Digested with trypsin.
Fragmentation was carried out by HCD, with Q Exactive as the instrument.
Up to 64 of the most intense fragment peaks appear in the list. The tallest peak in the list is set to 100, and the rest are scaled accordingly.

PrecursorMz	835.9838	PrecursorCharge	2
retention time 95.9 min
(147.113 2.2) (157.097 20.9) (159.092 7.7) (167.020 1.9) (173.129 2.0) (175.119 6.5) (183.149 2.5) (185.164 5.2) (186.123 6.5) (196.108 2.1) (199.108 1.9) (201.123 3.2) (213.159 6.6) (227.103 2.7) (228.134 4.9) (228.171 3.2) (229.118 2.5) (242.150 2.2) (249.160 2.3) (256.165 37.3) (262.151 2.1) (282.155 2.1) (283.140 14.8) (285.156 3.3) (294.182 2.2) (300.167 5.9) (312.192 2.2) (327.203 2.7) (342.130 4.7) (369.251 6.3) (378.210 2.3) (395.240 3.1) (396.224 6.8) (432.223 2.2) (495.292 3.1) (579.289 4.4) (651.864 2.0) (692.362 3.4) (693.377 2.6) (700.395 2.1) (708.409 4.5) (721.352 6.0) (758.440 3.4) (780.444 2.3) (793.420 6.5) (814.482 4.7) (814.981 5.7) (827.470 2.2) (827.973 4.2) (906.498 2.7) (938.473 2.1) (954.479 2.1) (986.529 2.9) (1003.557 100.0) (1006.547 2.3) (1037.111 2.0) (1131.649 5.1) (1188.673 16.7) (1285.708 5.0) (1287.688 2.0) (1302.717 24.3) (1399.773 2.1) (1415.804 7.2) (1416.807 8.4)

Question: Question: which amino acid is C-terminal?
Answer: Arginine [R].

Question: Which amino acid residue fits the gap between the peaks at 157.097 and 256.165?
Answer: The interval measures 99.068 and matches valine (V), residue mass 99.068.

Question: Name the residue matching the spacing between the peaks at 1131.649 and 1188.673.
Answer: Difference 57.024, in line with glycine (G) (residue mass 57.021).

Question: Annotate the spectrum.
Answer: y1 +R = 175.12, y3 +QE = 432.22, y4 +F = 579.29, y6 +TI = 793.42, y7 +I = 906.50, y8 +P = 1003.56, y9 +K = 1131.65, y10 +G = 1188.67, y11 +N = 1302.72, y11^2+ = 651.86, y12 +I = 1415.80, y12^2+ = 708.41, b1 +(carb)-L = 157.10, b2 +V = 256.17, b3 +I = 369.25, y8-NH3 = 986.53, a2 = 228.17, p-NH3^2+ = 827.47, internal VI-CO = 185.16, internal GK = 186.12, internal VI = 213.16, internal IN = 228.13, internal ING = 285.16, internal PIT-H2O = 294.18, internal NGK = 300.17, internal PIT = 312.19, internal VIN = 327.20, p-NH3^2+ isotope = 827.97, y12 isotope = 1416.81

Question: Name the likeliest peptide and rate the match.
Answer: (carb)-LVINGKPITIFQER
Assignment confidence: 0.90
Alternatives: n/a

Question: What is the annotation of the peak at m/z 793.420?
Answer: The ion at m/z 793.420 is y6, corresponding to the last 6 residues (TIFQER), charge 1+.

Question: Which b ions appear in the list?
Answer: b1, b2 and b3.

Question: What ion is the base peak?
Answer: At m/z 1003.557: y8, corresponding to the last 8 residues (PITIFQER), charge 1+.

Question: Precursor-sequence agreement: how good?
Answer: We calculate m/z 835.9830, so the error is +0.9 ppm.